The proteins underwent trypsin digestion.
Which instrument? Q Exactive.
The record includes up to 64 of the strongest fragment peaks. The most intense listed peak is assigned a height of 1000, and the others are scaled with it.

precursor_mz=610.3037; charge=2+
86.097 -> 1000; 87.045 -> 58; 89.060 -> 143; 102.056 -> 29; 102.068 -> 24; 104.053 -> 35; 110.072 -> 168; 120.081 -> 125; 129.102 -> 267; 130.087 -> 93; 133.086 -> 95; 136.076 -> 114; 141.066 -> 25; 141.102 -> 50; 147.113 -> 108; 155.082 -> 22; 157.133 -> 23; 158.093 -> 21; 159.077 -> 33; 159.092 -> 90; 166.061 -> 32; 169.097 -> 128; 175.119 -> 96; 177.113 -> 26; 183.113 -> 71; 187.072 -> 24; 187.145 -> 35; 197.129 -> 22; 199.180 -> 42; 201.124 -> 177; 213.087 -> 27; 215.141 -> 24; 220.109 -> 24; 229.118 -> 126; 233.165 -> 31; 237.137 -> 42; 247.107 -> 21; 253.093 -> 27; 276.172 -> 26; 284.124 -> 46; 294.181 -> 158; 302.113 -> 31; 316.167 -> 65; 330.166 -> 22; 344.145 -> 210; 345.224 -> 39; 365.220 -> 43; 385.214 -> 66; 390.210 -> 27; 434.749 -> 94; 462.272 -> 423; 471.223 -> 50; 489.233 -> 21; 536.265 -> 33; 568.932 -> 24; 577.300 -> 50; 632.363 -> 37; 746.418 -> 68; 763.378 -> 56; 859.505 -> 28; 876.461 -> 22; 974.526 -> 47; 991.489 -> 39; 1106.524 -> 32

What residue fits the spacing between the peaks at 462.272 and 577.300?
The two peaks differ by 115.028; this matches aspartate (D), residue mass 115.027.

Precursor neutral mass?
With 1.00728 as the proton mass, (m/z − 1.00728) × 2 = 1218.593 Da.

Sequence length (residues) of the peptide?
10 amino acid residues.

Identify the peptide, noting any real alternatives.
IDDLWDPAFK, firm

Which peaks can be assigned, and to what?
86.097: imm. L/I; 462.272: y4; 129.102: y1-H2O; 344.145: b3; 201.124: a2; 294.181: y2; 169.097: PA internal; 229.118: b2; 120.081: imm. F; 147.113: y1; 130.087: y1-NH3; 159.092: imm. W; 316.167: PAF internal; 763.378: y6; 577.300: y5; 141.102: PA-CO internal; 284.124: DPA internal; 365.220: y3; 991.489: y8; 1106.524: y9; 302.113: WD internal; 213.087: DP internal; 276.172: y2-H2O; 876.461: y7

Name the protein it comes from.
ABC transporter solute-binding protein (MSMEI_3196, I7GAV7), residues 195 to 204.

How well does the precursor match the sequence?
The theoretical value, m/z 610.3033, yields a relative error of +0.6 ppm.

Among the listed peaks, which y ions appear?
y1, y2, y3, y4, y5, y6, y7, y8 and y9.

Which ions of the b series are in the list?
b2 and b3.